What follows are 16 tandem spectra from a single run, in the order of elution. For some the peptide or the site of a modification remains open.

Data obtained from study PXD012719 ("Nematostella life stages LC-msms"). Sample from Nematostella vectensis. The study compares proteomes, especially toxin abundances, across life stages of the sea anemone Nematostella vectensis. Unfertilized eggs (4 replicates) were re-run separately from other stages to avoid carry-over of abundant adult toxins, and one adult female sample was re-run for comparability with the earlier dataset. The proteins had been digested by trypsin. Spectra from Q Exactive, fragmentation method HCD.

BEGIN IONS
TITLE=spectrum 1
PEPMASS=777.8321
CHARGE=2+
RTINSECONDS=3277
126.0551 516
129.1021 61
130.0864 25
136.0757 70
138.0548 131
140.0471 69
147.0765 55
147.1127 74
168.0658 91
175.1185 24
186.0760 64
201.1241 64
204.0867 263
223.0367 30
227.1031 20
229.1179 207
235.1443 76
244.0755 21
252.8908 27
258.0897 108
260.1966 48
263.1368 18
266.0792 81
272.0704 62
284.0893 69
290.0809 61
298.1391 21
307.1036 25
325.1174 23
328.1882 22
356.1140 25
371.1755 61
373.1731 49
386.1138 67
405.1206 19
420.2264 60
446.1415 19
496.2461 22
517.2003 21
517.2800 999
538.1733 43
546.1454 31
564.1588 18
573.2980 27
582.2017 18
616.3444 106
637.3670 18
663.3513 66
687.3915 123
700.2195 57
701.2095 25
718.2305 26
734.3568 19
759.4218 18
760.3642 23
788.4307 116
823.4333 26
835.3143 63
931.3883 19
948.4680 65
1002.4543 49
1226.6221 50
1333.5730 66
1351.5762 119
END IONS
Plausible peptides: no peptide assigned

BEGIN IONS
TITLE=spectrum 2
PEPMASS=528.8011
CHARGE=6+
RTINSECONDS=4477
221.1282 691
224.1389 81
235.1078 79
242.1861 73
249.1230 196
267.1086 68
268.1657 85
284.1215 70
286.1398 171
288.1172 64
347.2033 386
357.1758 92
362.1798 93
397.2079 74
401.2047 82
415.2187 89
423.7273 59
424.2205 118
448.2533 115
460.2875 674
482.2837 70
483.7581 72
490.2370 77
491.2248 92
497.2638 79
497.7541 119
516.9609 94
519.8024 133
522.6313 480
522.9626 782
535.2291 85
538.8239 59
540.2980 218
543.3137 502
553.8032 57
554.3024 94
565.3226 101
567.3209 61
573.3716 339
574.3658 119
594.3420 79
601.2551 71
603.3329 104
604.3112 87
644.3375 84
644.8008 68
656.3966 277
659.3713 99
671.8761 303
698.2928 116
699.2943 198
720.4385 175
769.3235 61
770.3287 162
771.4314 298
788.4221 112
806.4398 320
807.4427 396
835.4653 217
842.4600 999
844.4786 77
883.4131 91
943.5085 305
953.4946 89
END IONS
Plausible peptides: no reliable match

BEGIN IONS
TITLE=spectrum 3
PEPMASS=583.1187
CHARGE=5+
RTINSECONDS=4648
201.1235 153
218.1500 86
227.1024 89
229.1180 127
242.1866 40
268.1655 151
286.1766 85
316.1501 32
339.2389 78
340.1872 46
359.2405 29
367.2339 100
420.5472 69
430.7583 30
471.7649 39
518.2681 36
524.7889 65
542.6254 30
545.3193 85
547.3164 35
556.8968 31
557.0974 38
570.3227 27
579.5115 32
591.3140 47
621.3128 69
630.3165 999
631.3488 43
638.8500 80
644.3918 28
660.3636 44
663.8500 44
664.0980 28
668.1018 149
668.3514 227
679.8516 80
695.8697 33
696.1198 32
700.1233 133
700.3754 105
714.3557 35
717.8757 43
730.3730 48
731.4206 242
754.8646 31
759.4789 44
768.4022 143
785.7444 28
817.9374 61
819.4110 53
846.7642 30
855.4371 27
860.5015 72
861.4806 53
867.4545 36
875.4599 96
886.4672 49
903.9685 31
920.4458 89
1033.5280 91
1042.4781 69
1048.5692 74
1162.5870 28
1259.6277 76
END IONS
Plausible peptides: none found

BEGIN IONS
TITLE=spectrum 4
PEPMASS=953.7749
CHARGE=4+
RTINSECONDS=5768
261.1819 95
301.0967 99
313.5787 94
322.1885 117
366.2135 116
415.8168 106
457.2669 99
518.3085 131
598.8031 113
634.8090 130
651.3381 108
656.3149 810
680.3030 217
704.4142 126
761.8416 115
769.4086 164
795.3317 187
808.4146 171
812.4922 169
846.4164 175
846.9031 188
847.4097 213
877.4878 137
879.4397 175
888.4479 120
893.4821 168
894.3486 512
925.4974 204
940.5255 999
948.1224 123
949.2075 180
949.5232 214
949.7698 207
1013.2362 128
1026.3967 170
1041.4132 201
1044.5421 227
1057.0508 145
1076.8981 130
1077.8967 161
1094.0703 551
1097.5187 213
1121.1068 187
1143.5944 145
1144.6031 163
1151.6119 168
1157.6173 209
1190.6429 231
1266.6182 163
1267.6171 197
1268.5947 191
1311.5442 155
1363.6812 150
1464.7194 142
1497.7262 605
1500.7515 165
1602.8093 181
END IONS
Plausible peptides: unknown

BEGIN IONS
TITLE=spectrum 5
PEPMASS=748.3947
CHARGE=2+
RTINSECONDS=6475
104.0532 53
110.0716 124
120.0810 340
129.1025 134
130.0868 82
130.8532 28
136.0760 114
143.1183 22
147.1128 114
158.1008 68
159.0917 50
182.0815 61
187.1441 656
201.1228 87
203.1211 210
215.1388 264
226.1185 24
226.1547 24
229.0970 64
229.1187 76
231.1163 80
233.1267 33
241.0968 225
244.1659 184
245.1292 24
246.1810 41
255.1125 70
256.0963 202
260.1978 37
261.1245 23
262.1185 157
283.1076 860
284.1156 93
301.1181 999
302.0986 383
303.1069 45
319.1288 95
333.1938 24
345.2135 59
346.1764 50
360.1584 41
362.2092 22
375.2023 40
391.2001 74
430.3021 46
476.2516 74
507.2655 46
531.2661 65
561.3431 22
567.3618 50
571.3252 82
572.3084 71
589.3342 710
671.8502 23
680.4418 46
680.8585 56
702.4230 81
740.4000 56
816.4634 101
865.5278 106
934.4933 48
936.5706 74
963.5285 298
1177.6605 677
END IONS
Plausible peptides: unassigned

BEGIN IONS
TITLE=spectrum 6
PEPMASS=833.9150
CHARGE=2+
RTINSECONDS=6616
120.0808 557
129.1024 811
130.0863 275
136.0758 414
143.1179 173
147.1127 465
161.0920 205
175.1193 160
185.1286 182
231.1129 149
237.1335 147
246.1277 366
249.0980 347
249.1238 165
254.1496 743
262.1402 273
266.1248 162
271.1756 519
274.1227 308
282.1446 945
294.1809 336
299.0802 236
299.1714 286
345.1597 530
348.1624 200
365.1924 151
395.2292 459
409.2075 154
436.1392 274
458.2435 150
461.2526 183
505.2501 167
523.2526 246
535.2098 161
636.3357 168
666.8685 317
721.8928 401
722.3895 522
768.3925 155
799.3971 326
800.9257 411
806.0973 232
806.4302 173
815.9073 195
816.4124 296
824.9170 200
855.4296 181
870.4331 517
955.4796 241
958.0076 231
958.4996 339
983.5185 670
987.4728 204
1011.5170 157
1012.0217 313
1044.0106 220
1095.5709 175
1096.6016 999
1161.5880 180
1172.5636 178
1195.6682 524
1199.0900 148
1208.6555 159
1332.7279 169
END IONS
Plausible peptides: unidentified

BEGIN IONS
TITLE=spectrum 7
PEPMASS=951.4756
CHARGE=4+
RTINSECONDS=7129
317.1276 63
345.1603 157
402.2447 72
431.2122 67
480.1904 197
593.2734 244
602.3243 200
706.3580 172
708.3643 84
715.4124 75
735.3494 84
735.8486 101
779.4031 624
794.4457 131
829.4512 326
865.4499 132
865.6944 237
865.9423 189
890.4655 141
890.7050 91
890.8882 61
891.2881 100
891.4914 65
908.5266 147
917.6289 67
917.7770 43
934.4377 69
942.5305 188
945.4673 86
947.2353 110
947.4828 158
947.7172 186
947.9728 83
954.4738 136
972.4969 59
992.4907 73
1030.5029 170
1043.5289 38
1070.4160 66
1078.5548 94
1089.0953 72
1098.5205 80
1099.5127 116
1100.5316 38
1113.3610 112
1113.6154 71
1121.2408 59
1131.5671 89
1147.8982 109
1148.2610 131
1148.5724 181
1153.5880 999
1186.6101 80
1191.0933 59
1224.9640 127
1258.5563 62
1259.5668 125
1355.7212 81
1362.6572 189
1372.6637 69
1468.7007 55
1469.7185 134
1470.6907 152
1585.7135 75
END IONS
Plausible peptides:
* MNVPESFLPRNMNANLRMQFLGYHLNIAEVGAR (prob. 0.90)
Organism: Nematostella vectensis
Interpreted peaks:
internal MNA 317.1276
b3 345.1603
y4 402.2447
y6 602.3243
y7 715.4124
y8 829.4512
y9 942.5305
prec-NH3++++ 947.2353
prec-NH3++++ M+1 947.4828
b24+++ 954.4738
y29+++ 1121.2408
y30+++ 1153.5880
b31+++ 1186.6101
b23++ 1362.6572

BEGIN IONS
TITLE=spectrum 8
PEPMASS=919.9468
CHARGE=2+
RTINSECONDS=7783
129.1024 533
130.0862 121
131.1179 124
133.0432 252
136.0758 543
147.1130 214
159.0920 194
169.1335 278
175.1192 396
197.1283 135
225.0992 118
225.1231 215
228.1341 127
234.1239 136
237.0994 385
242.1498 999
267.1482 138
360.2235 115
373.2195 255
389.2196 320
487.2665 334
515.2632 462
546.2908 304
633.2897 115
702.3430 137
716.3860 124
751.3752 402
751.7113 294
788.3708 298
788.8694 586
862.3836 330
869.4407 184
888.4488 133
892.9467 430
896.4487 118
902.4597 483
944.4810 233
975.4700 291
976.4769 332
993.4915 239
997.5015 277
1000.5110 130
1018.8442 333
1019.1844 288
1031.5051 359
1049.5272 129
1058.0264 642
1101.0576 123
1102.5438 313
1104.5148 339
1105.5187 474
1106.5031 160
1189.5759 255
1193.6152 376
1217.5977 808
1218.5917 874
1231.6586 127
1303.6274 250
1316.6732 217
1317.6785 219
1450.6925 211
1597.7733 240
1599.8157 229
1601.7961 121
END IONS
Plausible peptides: unknown

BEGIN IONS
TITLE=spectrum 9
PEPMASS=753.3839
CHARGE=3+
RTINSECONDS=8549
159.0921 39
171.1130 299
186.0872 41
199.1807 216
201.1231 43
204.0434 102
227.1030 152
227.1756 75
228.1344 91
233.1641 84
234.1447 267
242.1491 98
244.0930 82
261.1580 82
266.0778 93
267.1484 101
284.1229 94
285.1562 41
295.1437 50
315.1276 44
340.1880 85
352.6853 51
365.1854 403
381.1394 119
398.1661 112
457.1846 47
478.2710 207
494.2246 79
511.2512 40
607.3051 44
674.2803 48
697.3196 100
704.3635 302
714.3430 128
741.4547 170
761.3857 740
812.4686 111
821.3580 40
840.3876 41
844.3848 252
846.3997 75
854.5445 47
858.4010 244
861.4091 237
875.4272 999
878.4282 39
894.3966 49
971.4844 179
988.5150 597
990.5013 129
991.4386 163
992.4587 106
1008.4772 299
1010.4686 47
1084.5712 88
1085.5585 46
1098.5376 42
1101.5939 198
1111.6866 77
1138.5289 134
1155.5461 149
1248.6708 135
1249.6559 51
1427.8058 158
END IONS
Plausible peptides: unassigned

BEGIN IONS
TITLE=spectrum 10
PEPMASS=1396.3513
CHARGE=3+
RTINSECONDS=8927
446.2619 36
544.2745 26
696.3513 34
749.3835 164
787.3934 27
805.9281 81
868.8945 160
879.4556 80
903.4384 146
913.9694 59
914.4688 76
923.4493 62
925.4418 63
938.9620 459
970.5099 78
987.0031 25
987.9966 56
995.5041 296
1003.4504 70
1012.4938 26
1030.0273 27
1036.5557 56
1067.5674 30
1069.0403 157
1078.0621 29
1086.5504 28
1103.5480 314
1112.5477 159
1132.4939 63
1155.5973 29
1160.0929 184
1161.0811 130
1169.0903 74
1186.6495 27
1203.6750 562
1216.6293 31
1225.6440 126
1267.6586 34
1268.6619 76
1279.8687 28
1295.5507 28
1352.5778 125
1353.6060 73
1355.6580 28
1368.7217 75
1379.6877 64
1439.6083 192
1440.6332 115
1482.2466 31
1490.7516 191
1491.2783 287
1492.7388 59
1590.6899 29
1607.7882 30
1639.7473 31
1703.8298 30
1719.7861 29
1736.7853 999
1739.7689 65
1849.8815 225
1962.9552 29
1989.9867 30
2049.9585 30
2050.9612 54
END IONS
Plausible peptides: not identified

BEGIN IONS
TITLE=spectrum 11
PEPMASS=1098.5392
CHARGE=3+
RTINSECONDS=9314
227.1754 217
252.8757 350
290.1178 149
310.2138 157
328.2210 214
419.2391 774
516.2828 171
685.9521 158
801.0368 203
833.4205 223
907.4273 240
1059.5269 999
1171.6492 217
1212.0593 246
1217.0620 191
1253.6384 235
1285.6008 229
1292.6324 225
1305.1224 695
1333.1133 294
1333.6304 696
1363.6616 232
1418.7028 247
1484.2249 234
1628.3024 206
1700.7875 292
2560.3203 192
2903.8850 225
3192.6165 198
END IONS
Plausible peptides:
* LITMGLGGEAYLNFIGNEFGHPEWLDFPR (prob. 0.90)
Organism: Nematostella vectensis
Interpreted peaks:
b2 227.1754
internal TMG 290.1178
b3-H2O 310.2138
b3 328.2210
y3 419.2391
b5 516.2828
y6 833.4205
y15++ 907.4273
y8 1059.5269
y23++ 1333.1133
y14 1700.7875

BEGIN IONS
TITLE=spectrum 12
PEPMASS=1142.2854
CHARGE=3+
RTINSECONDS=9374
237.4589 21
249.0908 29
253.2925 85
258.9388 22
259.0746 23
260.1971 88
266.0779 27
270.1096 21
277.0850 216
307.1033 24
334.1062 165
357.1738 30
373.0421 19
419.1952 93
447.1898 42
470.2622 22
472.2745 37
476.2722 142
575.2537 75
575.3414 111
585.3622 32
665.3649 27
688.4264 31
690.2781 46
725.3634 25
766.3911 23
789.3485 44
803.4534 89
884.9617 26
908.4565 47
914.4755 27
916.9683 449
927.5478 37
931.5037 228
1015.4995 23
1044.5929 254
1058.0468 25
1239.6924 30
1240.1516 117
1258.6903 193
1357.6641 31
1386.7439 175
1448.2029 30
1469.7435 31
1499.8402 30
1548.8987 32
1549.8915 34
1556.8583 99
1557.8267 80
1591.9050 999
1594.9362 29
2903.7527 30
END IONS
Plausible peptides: unknown

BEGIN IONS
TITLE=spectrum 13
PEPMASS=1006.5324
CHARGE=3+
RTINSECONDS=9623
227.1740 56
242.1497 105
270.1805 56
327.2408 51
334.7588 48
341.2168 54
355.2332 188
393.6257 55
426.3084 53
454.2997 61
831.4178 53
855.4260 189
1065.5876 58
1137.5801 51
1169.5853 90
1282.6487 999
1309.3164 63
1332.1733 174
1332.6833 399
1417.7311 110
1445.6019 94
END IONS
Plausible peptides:
* ALGIVPESEWEQFITALRQELPSTFR (prob. 0.60)
Interpreted peaks:
b3 242.1497
internal GIV 270.1805
a4 327.2408
b4 355.2332
a5 426.3084
b5 454.2997
y19++ 1169.5853
y21++ 1282.6487
y22++ 1332.1733
y22++ M+1 1332.6833

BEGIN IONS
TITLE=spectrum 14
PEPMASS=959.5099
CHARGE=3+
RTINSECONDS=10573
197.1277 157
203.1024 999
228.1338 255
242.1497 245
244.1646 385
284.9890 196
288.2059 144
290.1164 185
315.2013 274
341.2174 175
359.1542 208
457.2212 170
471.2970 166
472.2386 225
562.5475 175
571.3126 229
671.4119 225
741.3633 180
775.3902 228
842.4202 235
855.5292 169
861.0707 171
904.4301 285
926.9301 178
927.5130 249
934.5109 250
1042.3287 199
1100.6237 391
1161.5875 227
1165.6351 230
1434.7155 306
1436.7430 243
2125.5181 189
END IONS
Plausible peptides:
* MSAWGPLVTC(+57.02)GIFAATLSSALASLVGAPK (prob. 0.90)
Organism: Nematostella vectensis
Interpreted peaks:
internal VGA 228.1338
y2 244.1646
b3 290.1164
y3 315.2013
internal LVGA 341.2174
y5 471.2970
y7 671.4119
b8 842.4202
y9 855.5292
y12 1100.6237

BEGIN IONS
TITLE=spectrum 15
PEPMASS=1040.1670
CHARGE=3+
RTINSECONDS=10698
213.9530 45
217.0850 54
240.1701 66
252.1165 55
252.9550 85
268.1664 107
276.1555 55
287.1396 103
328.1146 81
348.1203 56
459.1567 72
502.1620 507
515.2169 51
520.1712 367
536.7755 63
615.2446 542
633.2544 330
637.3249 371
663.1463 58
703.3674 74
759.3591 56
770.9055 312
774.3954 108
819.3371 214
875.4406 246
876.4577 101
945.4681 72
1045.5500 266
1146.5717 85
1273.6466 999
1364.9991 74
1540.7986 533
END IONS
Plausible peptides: no reliable match

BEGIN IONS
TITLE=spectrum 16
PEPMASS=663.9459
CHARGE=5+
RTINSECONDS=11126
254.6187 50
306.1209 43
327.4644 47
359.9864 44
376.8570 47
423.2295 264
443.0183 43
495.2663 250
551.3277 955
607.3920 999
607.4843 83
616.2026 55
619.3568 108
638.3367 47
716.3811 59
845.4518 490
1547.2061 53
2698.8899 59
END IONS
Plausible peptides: no peptide assigned